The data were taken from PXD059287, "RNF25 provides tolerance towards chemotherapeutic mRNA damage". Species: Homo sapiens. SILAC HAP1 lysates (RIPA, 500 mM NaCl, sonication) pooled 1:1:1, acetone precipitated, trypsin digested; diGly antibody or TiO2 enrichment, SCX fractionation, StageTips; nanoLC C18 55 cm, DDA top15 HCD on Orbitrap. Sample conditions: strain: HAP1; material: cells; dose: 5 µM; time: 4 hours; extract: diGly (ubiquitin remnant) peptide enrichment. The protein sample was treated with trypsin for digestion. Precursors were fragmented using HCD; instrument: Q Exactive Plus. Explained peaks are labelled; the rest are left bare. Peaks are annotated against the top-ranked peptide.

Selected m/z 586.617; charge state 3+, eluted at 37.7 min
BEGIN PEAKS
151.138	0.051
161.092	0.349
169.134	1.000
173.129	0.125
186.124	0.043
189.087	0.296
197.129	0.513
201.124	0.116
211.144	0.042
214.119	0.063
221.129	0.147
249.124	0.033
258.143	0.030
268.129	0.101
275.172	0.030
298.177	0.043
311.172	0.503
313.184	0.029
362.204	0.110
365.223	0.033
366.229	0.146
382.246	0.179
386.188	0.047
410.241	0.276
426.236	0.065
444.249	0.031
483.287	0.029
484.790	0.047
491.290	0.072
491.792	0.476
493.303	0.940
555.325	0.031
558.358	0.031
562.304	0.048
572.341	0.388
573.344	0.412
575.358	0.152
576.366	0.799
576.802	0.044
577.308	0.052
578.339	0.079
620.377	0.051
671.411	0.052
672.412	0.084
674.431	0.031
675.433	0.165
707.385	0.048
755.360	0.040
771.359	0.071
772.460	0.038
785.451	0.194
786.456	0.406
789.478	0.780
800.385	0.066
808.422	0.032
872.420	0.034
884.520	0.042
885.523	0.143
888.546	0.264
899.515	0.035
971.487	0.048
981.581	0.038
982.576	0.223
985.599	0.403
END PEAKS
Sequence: unidentified
Measured neutral mass: 1756.829 Da